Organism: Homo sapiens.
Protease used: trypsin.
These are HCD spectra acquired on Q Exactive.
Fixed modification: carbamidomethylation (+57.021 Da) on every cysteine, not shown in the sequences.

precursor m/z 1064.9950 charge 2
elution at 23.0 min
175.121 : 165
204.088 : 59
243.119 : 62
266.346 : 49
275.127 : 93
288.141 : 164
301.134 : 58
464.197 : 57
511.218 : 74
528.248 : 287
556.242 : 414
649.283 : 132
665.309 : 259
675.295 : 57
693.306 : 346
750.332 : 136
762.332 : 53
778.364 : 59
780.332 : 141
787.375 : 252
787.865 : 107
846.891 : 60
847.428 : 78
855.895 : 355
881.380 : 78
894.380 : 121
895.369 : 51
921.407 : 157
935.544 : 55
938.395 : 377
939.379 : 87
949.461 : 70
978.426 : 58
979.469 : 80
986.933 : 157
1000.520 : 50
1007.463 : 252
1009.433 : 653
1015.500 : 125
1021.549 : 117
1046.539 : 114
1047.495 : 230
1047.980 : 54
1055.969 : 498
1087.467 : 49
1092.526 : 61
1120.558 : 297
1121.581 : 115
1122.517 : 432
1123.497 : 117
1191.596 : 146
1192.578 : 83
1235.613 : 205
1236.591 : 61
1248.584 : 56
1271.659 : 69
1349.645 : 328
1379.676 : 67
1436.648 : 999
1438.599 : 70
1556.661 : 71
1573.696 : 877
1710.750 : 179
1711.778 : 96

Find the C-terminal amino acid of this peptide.
Arginine (R)

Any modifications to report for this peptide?
The answer is no.

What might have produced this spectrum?
- GVMMHHSNLIAGMTGQCER (confidence 99%)

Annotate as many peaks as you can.
| m/z | ion |
|---|---|
| 1436.648 | y(13) |
| 1573.696 | y(14) |
| 1009.433 | y(9) |
| 1055.969 | p-H2O++ |
| 1122.517 | y(10) |
| 556.242 | b(5) |
| 938.395 | y(8) |
| 855.895 | y(15)++ |
| 693.306 | b(6) |
| 1349.645 | y(12) |
| 1120.558 | b(10) |
| 528.248 | a(5) |
| 665.309 | a(6) |
| 787.375 | y(14)++ |
| 1007.463 | b(9) |
| 1235.613 | y(11) |
| 1710.750 | y(15) |
| 175.121 | y(1) |
| 288.141 | b(3) |
| 986.933 | y(17)++ |
| 921.407 | y(16)++ |
| 1191.596 | b(11) |
| 780.332 | b(7) |
| 750.332 | y(6) |
| 649.283 | y(5) |
| 894.380 | b(8) |
| 275.127 | internal HH |
| 979.469 | a(9) |
| 881.380 | y(7) |
| 1379.676 | b(13) |
| 846.891 | y(15)-H2O++ |
| 778.364 | y(14)-H2O++ |
| 978.426 | y(17)-NH3++ |
| 464.197 | y(3) |
| 675.295 | b(6)-H2O |
| 1248.584 | b(12) |
| 762.332 | b(7)-H2O |

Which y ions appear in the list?
y1, y3, y5, y6, y7, y8, y9, y10, y11, y12, y13, y14, y15, y16 and y17.

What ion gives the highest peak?
The peak at m/z 1436.648 is the ion y(13), which here means the last 13 residues (SNLIAGMTGQCER), charge 1+.

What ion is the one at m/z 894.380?
Assignment for m/z 894.380: b(8), i.e. the first 8 residues (GVMMHHSN), charge 1+.